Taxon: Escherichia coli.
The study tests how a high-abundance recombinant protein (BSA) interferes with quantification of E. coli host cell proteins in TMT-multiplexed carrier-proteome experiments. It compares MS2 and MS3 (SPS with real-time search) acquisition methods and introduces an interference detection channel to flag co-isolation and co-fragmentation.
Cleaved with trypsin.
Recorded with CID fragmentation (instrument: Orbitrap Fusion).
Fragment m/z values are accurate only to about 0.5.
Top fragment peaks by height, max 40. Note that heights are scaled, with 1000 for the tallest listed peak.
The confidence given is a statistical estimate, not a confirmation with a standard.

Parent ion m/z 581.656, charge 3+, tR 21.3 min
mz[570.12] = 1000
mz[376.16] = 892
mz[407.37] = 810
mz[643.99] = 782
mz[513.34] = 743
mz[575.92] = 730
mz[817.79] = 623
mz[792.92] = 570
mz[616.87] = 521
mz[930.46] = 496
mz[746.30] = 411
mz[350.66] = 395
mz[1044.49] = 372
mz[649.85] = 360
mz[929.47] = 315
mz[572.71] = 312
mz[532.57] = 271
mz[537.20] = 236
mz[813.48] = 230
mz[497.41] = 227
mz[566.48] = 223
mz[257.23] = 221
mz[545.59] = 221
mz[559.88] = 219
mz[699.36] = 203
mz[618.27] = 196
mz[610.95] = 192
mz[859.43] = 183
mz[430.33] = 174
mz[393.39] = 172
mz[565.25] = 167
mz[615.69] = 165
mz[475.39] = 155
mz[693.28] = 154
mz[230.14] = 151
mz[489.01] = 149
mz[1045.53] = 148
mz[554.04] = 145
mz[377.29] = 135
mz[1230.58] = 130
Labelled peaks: 376.16 -> y1; 513.34 -> y2; 257.23 -> y2++; 699.36 -> y3; 350.66 -> y3++; 813.48 -> y4; 407.37 -> y4++; 618.27 -> b3; 746.30 -> b4; 859.43 -> b5; 430.33 -> b5++; 930.46 -> b6; 1044.49 -> b7; 1230.58 -> b8; 615.69 -> b8++; 575.92 -> parent-H2O+++; 377.29 -> y1 M+1; 1045.53 -> b7 M+1
Peptide: (tmt)-C(cam)VEQLANWHK(tmt) (prob. 99%)
Modifications: a TMT 6/10/11-plex tag on the N-terminus, carbamidomethylation on C1 and a TMT 6/10/11-plex tag on K10
Formula: C72[13C]8H125N19[15N]2O20S
Matched intensity: 48%
Bonds covered: 7 of 9
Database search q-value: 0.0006
Protein's organism: Escherichia coli
Neutral mass: 1741.946 Da
Residues the ladder does not order: C1-E3